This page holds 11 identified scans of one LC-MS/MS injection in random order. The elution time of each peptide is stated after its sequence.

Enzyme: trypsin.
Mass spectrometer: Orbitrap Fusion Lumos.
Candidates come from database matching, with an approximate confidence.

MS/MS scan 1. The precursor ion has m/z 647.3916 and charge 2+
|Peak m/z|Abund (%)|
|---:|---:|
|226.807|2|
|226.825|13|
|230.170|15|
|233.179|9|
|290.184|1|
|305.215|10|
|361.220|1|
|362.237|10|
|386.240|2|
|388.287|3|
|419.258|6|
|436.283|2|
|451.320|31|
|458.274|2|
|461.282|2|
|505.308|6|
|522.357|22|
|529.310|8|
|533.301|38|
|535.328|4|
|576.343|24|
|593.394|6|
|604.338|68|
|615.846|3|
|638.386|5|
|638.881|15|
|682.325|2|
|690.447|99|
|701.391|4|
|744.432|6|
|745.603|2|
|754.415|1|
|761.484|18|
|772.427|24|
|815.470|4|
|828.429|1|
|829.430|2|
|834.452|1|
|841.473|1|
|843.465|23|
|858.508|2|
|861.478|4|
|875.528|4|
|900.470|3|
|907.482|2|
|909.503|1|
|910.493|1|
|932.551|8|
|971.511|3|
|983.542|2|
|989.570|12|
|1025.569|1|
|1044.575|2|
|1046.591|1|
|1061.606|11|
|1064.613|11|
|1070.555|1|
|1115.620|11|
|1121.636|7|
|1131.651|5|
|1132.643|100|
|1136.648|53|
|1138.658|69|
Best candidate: [TMTpro]-GGNAPAAK[TMTpro] - very strong
Matched peaks:
- 305.215: tag ion
- 362.237: b1
- 419.258: b2
- 451.320: y1
- 505.308: a3
- 522.357: y2
- 533.301: b3
- 576.343: a4
- 593.394: y3
- 604.338: b4
- 638.386: prec-H2O²⁺
- 638.881: prec-NH3²⁺
- 690.447: y4
- 701.391: b5
- 744.432: a6
- 754.415: b6-H2O
- 761.484: y5
- 772.427: b6
- 815.470: a7
- 843.465: b7
- 858.508: y6-NH3
- 875.528: y6
- 932.551: y7
Eluted at 33.1 min

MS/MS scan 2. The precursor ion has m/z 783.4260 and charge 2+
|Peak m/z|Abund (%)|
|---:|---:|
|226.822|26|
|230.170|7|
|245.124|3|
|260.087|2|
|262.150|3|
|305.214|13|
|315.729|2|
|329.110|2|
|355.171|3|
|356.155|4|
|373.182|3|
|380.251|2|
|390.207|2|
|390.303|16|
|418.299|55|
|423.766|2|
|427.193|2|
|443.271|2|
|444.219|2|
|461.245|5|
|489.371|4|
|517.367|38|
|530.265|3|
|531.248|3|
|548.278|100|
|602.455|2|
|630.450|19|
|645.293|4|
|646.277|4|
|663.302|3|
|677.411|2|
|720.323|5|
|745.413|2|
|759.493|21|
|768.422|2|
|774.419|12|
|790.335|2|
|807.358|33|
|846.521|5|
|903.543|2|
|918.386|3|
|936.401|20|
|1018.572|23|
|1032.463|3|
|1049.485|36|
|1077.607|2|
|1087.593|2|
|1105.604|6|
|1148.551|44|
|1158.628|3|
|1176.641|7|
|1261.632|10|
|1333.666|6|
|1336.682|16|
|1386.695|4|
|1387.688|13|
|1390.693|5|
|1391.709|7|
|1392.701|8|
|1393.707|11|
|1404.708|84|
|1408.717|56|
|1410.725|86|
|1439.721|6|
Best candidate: [TMTpro]-LVIESGDSAQSR - very strong
Matched peaks:
- 245.124: y2-NH3
- 260.087: int. SGD
- 262.150: y2
- 305.214: tag ion
- 373.182: y3-NH3
- 390.207: y3
- 390.303: a1
- 418.299: b1
- 444.219: y4-NH3
- 461.245: y4
- 489.371: a2
- 517.367: b2
- 530.265: y5-H2O
- 531.248: y5-NH3
- 548.278: y5
- 602.455: a3
- 630.450: b3
- 645.293: y6-H2O
- 646.277: y6-NH3
- 663.302: y6
- 720.323: y7
- 759.493: b4
- 774.419: prec-H2O²⁺
- 790.335: y8-NH3
- 807.358: y8
- 846.521: b5
- 903.543: b6
- 918.386: y9-H2O
- 936.401: y9
- 1018.572: b7
- 1032.463: y10-NH3
- 1049.485: y10
- 1077.607: a8
- 1087.593: b8-H2O
- 1105.604: b8
- 1148.551: y11
- 1158.628: b9-H2O
- 1176.641: b9
Eluted at 52.3 min

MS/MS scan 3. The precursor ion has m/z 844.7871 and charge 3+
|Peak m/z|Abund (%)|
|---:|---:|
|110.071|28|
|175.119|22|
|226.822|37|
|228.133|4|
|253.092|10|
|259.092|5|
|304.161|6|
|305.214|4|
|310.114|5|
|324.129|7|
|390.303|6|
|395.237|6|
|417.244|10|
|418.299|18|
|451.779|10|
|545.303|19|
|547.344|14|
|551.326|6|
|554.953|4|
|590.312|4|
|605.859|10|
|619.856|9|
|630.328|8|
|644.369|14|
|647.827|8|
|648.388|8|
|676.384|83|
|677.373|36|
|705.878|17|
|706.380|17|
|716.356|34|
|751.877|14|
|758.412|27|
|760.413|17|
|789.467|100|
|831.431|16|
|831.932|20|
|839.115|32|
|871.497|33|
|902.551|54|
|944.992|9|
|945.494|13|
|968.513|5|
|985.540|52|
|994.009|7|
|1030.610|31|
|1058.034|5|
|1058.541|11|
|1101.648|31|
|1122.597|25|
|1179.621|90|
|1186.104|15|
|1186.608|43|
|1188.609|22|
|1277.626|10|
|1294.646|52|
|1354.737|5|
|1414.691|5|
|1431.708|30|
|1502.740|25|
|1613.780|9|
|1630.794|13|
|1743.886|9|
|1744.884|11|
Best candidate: [TMTpro]-LEEIIQAHDGHNLNVQLER - very strong
Matched peaks:
- 110.071: imm H
- 175.119: y1
- 228.133: int. NL
- 253.092: int. HD
- 259.092: int. EE
- 304.161: y2
- 305.214: tag ion
- 310.114: int. HDG
- 324.129: int. AHD
- 390.303: a1
- 417.244: y3
- 418.299: b1
- 545.303: y4
- 547.344: b2
- 590.312: y10²⁺
- 619.856: b8²⁺
- 644.369: y5
- 647.827: y11²⁺
- 648.388: a3
- 676.384: b3
- 677.373: b9²⁺
- 705.878: b10²⁺
- 706.380: b10²⁺+i
- 716.356: y12²⁺
- 751.877: y13²⁺
- 758.412: y6
- 789.467: b4
- 831.431: b12²⁺
- 831.932: b12²⁺+i
- 839.115: prec-NH3³⁺
- 871.497: y7
- 902.551: b5
- 944.992: b14²⁺
- 945.494: b14²⁺+i
- 968.513: y8-NH3
- 985.540: y8
- 1030.610: b6
- 1058.034: y18²⁺
- 1058.541: y18²⁺+i
- 1101.648: b7
- 1122.597: y9
- 1179.621: y10
- 1277.626: y11-NH3
- 1294.646: y11
- 1414.691: y12-NH3
- 1431.708: y12
- 1502.740: y13
- 1613.780: y14-NH3
- 1630.794: y14
- 1743.886: y15
- 1744.884: y15+i
Eluted at 70.7 min

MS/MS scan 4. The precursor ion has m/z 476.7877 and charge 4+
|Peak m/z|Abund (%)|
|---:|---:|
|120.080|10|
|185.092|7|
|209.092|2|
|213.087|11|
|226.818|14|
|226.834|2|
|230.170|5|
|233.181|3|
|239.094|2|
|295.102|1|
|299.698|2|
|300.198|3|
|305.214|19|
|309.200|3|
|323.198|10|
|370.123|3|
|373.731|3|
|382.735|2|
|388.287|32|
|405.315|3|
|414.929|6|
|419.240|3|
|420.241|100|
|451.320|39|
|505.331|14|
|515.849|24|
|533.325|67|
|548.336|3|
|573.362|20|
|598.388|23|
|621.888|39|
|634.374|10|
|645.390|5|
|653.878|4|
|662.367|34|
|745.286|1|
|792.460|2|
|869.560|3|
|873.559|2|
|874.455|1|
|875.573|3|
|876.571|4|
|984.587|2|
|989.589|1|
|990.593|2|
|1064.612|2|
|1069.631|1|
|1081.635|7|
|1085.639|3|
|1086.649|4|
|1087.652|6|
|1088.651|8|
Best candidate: [TMTpro]-DIEPDK[TMTpro]FK[TMTpro] - very strong
Matched peaks:
- 120.080: imm F
- 185.092: int. PD-CO
- 213.087: int. PD
- 299.698: y2²⁺
- 305.214: tag ion
- 414.929: y5³⁺
- 420.241: b1
- 451.320: y1
- 505.331: a2
- 515.849: y3²⁺
- 533.325: b2
- 548.336: int. DK[TMTpro]
- 573.362: y4²⁺
- 598.388: y2
- 621.888: y5²⁺
- 634.374: a3
- 645.390: int. PDK[TMTpro]
- 653.878: b6²⁺
- 662.367: b3
- 792.460: int. PDK[TMTpro]F
- 874.455: b5
Eluted at 60.1 min

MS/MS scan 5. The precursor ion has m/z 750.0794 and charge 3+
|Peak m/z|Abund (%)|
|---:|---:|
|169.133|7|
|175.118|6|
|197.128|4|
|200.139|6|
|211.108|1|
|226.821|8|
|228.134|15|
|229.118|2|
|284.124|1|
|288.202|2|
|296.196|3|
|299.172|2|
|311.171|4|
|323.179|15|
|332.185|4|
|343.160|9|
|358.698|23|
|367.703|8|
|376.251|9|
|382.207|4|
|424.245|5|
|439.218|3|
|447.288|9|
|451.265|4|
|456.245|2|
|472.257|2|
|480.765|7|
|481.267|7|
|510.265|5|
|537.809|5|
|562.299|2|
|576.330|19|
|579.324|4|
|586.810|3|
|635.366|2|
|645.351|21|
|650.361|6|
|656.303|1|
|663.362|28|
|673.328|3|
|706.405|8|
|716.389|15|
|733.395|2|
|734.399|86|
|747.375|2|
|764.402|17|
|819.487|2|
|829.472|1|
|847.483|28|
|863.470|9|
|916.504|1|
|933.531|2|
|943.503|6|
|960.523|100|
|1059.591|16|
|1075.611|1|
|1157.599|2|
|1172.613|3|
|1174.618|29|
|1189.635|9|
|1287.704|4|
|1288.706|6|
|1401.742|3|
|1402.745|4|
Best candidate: [TMTpro]-AAESALNIDVPVNAQYIR - very strong
Matched peaks:
- 169.133: int. VP-CO
- 175.118: y1
- 197.128: int. VP
- 200.139: int. LN-CO
- 228.134: int. LN
- 229.118: int. ID
- 288.202: y2
- 296.196: int. VPV
- 299.172: int. ALN
- 311.171: int. PVN
- 343.160: int. NID
- 376.251: b1
- 382.207: int. PVNA
- 447.288: b2
- 451.265: y3
- 456.245: int. LNID
- 472.257: y8-NH3²⁺
- 480.765: y8²⁺
- 481.267: y8²⁺+i
- 510.265: int. PVNAQ
- 562.299: y4-NH3
- 576.330: b3
- 579.324: y4
- 635.366: a4
- 645.351: b4-H2O
- 650.361: y5
- 663.362: b4
- 673.328: int. PVNAQY
- 706.405: a5
- 716.389: b5-H2O
- 734.399: b5
- 747.375: y6-NH3
- 764.402: y6
- 819.487: a6
- 829.472: b6-H2O
- 847.483: b6
- 863.470: y7
- 960.523: y8
- 1059.591: y9
- 1157.599: y10-NH3
- 1172.613: b9-NH3
- 1174.618: y10
- 1189.635: b9
- 1287.704: y11
- 1288.706: b10
- 1401.742: y12
- 1402.745: y12+i
Eluted at 76.7 min

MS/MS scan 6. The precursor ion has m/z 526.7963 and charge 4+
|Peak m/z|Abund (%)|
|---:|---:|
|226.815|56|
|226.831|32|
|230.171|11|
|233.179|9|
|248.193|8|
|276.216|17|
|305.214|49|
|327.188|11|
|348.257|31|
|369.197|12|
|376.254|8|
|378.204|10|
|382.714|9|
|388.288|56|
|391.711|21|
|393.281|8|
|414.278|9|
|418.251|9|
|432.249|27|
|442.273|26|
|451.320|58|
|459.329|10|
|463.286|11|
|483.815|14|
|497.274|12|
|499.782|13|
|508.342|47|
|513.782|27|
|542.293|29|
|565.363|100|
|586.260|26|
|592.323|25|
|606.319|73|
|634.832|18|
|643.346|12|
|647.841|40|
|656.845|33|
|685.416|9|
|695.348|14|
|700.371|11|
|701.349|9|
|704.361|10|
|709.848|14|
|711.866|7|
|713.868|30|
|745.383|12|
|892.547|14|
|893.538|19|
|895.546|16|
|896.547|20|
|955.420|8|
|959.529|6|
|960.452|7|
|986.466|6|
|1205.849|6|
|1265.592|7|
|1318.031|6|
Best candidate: [TMTpro]-RSSEVYGQTNIGGK[TMTpro] - very strong
Matched peaks:
- 305.214: tag ion
- 382.714: b4²⁺
- 432.249: b5²⁺
- 451.320: y1
- 508.342: y2
- 513.782: b6²⁺
- 542.293: b7²⁺
- 565.363: y3
- 606.319: b8²⁺
- 647.841: b9-H2O²⁺
- 656.845: b9²⁺
- 713.868: b10²⁺
- 893.538: y6
Eluted at 44.1 min

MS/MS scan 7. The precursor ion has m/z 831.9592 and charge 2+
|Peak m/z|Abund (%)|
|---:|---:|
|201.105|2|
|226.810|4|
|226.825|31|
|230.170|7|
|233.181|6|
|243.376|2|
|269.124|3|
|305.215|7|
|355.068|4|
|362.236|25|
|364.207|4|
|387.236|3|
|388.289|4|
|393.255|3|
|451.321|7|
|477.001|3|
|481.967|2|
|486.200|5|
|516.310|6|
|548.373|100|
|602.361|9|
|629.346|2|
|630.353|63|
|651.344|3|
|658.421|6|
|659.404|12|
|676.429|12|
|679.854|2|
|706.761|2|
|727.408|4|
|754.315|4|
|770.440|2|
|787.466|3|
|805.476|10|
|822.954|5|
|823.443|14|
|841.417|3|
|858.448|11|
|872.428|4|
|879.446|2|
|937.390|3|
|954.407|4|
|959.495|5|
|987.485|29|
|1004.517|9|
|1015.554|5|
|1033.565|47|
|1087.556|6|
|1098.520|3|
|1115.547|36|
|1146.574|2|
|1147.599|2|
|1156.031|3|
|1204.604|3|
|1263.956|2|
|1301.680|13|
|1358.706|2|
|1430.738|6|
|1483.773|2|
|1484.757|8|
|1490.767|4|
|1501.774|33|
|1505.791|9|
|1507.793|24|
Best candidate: [TMTpro]-GPGNPMEQPK[TMTpro] - very strong
Matched peaks:
- 269.124: int. PGN
- 305.215: tag ion
- 362.236: b1
- 451.321: y1
- 486.200: int. PMEQ
- 516.310: b3
- 548.373: y2
- 602.361: a4
- 630.353: b4
- 651.344: y9²⁺
- 658.421: y3-H2O
- 659.404: y3-NH3
- 676.429: y3
- 727.408: b5
- 787.466: y4-H2O
- 805.476: y4
- 822.954: prec-H2O²⁺
- 823.443: prec-NH3²⁺
- 841.417: b6-NH3
- 858.448: b6
- 959.495: a7
- 987.485: b7
- 1015.554: y6-H2O
- 1033.565: y6
- 1087.556: a8
- 1098.520: b8-NH3
- 1115.547: b8
- 1147.599: y7
- 1301.680: y9
Eluted at 47.3 min

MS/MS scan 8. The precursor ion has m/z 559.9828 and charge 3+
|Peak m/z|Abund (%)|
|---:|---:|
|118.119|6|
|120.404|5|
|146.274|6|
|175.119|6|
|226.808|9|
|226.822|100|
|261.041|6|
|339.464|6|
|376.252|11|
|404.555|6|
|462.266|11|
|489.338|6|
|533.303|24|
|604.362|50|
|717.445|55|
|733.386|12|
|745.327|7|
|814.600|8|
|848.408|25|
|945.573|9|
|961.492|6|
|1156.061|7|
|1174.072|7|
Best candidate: [TMTpro]-AIDLIDEAASSIR - very strong
Matched peaks:
- 175.119: y1
- 376.252: b1
- 462.266: y4
- 489.338: b2
- 533.303: y5
- 604.362: b3
- 717.445: b4
- 733.386: y7
- 848.408: y8
- 961.492: y9
Eluted at 88.0 min

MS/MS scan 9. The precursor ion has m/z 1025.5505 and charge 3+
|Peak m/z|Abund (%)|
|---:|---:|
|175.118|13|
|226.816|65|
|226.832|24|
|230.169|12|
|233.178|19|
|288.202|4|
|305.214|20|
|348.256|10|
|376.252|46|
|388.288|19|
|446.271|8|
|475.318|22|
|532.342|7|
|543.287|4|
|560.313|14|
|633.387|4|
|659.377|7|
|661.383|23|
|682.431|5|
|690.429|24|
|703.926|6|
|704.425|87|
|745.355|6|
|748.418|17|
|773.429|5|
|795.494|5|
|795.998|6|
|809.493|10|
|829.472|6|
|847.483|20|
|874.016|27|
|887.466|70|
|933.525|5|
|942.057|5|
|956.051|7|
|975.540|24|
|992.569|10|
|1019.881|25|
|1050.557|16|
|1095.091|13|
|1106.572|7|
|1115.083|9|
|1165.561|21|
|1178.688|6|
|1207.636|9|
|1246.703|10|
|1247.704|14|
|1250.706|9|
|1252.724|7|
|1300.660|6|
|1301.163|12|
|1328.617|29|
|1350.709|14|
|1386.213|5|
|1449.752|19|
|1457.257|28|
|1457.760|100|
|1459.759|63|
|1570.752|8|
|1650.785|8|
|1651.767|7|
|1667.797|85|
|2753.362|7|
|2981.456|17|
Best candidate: [TMTpro]-AVGESVQK[TMTpro]PLEYYDNNVNGTLR - very strong
Matched peaks:
- 175.118: y1
- 288.202: y2
- 305.214: tag ion
- 348.256: a1
- 376.252: b1
- 446.271: y4
- 475.318: b2
- 532.342: b3
- 543.287: y5-NH3
- 560.313: y5
- 633.387: a4
- 659.377: y6
- 661.383: b4
- 704.425: b8²⁺
- 748.418: b5
- 773.429: y7
- 809.493: b10²⁺
- 829.472: b6-H2O
- 847.483: b6
- 874.016: b11²⁺
- 887.466: y8
- 975.540: b7
- 1019.881: prec-NH3³⁺
- 1050.557: y15²⁺
- 1165.561: y10
- 1207.636: y18²⁺
- 1300.660: y20²⁺
- 1301.163: y20²⁺+i
- 1328.617: y11
- 1570.752: y13
- 1650.785: y14-NH3
- 1667.797: y14
Eluted at 68.2 min

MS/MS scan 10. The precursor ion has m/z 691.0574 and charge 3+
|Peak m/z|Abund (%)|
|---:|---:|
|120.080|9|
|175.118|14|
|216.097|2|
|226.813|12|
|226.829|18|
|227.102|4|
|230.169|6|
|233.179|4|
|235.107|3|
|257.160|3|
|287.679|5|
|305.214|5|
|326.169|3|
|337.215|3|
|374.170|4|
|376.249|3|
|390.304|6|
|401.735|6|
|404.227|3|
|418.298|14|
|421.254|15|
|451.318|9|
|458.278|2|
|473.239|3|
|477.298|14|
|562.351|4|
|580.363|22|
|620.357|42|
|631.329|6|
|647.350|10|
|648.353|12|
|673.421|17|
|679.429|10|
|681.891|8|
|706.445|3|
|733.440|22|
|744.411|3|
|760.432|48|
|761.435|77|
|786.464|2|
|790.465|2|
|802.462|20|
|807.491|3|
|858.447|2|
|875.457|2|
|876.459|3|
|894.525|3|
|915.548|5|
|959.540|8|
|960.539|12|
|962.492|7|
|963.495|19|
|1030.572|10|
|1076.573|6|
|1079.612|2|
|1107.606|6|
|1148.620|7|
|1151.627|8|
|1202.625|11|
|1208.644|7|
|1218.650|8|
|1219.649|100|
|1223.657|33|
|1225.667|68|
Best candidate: [TMTpro]-ATPVELDFSQVEK[TMTpro] - very strong
Matched peaks:
- 120.080: imm F
- 305.214: tag ion
- 376.249: b1
- 451.318: y1
- 477.298: b2
- 562.351: y2-H2O
- 580.363: y2
- 673.421: b4
- 679.429: y3
- 790.465: y4-NH3
- 802.462: b5
- 807.491: y4
- 894.525: y5
- 915.548: b6
- 1030.572: b7
Probable second peptide in the scan: [TMTpro]-ISDIPEFVR (2+, m/z 690.40): y1 175.118, y3 421.254, b3 620.357, y5 647.350, b4 733.440, y6 760.432, y7 875.457, b6 959.540, y8 962.492
Eluted at 76.4 min

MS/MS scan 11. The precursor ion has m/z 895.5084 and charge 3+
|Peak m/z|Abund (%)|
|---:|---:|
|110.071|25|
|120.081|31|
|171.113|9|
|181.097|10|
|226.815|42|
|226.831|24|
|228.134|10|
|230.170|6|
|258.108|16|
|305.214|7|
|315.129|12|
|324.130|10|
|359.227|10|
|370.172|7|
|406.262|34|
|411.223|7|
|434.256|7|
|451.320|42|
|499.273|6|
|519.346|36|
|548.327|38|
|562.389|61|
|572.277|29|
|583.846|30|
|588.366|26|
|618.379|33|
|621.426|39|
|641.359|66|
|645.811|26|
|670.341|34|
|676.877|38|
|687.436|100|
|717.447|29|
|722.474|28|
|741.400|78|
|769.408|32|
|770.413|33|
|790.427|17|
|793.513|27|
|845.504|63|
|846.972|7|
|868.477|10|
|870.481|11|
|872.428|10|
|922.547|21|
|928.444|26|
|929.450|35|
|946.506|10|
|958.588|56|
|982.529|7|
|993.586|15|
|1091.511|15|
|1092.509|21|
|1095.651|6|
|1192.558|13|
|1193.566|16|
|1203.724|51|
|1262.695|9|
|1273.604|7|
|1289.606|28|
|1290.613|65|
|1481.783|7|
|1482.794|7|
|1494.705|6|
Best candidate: [TMTpro]-ELAVQIHADAEPLAEATGLK[TMTpro] - very strong
Matched peaks:
- 110.071: imm H
- 171.113: int. AV
- 228.134: int. VQ
- 258.108: int. ADA
- 305.214: tag ion
- 324.130: int. HAD
- 406.262: a1
- 411.223: int. AEPL
- 434.256: b1
- 451.320: y1
- 519.346: a2
- 548.327: b7²⁺
- 583.846: b8²⁺
- 618.379: b3
- 621.426: y3
- 641.359: b9²⁺
- 676.877: b10²⁺
- 717.447: b4
- 722.474: y4
- 741.400: b11²⁺
- 793.513: y5
- 845.504: b5
- 922.547: y6
- 946.506: b15²⁺
- 958.588: b6
- 993.586: y7
- 1095.651: b7
- 1203.724: y9
- 1481.783: b11
- 1482.794: b11+i
Eluted at 80.7 min